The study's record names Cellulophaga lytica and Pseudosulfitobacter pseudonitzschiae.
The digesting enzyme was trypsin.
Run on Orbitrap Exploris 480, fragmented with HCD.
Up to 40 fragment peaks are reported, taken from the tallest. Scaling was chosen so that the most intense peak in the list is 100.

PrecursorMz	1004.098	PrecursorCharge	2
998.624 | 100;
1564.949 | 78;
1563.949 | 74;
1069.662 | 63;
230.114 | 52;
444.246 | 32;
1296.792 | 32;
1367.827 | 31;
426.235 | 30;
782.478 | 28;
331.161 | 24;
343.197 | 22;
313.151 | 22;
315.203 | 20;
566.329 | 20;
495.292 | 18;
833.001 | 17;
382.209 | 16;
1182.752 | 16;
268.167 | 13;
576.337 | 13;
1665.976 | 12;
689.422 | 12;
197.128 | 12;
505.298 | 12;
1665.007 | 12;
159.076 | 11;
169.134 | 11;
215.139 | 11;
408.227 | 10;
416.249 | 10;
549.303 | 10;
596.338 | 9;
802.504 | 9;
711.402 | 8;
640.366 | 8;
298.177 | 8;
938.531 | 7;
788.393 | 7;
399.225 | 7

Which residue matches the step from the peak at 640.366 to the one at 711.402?
The spacing of 71.036 matches alanine (A), whose residue mass is 71.037.

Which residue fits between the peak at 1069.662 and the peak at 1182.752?
The gap is 113.090, which matches leucine or isoleucine (L/I), residue mass 113.084.

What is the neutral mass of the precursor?
2006.181 Da, where the mass equals 2 times (m/z − 1.00728).

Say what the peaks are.
505.298 y5, 576.337 y6 +A, 689.422 y7 +L, 802.504 y8 +L, 998.624 y10 +PV, 1069.662 y11 +A, 1182.752 y12 +L, 1296.792 y13 +N, 1367.827 y14 +A, 1563.949 y16 +PV, 782.478 y16++, 1665.007 y17 +T, 833.001 y17++, 159.076 b2 +TG, 230.114 b3 +A, 343.197 b4 +I, 444.246 b5 +T, 640.366 b7 +PV, 711.402 b8 +A, 938.531 b10 +NL, 426.235 b5-H2O, 315.203 a4, 416.249 a5, 169.134 internal PV-CO, 197.128 internal PV, 215.139 internal IT, 268.167 internal PVA, 298.177 internal TPV, 331.161 internal AGTT, 382.209 internal PVAN, 495.292 internal PVANL, 566.329 internal PVANLA, 1564.949 y16 iso1

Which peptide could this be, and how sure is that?
TGAITPVANLAPVLLAGTTVK (confident, 99%)

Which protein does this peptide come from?
DNA ligase (ligA, F0RF96, Cellulophaga lytica), residues 329 to 349.

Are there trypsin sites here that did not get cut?
Zero missed sites.

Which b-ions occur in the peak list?
b2, b3, b4, b5, b7, b8 and b10.

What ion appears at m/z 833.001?
The annotation at m/z 833.001 is y17++, which stands for the last 17 residues (TPVANLAPVLLAGTTVK), charge 2+.